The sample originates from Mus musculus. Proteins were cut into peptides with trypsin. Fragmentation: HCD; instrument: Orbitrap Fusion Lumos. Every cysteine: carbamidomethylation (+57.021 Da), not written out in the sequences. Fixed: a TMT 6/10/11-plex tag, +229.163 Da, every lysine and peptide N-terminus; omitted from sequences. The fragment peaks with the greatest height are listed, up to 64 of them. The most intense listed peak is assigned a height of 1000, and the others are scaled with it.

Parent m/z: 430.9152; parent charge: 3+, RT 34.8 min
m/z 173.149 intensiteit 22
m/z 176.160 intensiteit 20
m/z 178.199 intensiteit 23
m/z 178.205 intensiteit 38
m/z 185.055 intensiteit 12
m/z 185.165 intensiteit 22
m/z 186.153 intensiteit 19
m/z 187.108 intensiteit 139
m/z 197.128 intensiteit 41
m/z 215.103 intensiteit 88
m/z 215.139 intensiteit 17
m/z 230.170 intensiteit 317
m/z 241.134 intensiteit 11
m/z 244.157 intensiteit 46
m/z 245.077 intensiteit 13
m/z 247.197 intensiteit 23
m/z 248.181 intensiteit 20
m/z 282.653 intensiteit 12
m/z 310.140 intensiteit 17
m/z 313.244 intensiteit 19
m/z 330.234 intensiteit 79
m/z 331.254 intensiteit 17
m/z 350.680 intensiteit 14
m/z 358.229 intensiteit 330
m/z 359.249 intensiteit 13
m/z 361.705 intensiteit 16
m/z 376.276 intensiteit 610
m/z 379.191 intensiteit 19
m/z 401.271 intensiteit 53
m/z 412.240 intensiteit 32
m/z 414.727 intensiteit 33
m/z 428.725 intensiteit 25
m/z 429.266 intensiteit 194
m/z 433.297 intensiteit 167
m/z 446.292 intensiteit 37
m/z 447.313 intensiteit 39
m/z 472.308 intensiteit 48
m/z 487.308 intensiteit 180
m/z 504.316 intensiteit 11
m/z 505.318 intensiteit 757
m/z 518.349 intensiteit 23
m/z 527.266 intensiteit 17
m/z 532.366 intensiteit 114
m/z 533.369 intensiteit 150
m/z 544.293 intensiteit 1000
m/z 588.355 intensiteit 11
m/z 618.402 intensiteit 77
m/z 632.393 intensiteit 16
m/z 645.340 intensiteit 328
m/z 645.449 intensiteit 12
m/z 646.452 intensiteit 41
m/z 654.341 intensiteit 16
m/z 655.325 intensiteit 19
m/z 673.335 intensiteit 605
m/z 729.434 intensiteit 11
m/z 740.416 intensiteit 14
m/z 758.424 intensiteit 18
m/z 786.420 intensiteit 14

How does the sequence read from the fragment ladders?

A precursor at m/z 430.9152 with charge 3+ means a neutral mass of 1289.724 Da.

y ions read from the C-terminal end; the starting point is water plus a proton (19.018):
y1 376.276: +357.258 = K(+229.16)
y2 505.318: +129.042 = E
y3 618.402: +113.084 = L/I
Delta mass, final y ion to intact peptide (MH+): 672.33 = an unresolved gap

The b-ion series, read from the N-terminus, with a start of 1.007 (one proton):
b1 358.229: +357.222 = Q with the terminal +229.16
b2 429.266: +71.037 = A
b3 544.293: +115.027 = D
b4 673.335: +129.042 = E
b5 786.420: +113.085 = L/I
Between the last b ion and the whole peptide (MH+ - H2O): 486.30 = possibly E + K(+229.16)

Matched peptide: QADEIEK. Calculated mass: 1289.723 Da. Caveat: nothing in these steps tells L from I.

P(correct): 0.99
Assignments: 230.17 [whole tag], 244.16 [y2-H2O++], 245.08 [int(DE)], 330.23 [a1], 358.23 [b1], 359.25 [y1-NH3], 376.28 [y1], 401.27 [a2], 412.24 [b2-NH3], 429.27 [b2], 487.31 [y2-H2O], 505.32 [y2], 527.27 [b3-NH3], 544.29 [b3], 618.40 [y3], 645.34 [a4], 655.33 [b4-H2O], 673.34 [b4], 729.43 [y4-H2O], 758.42 [a5], 786.42 [b5]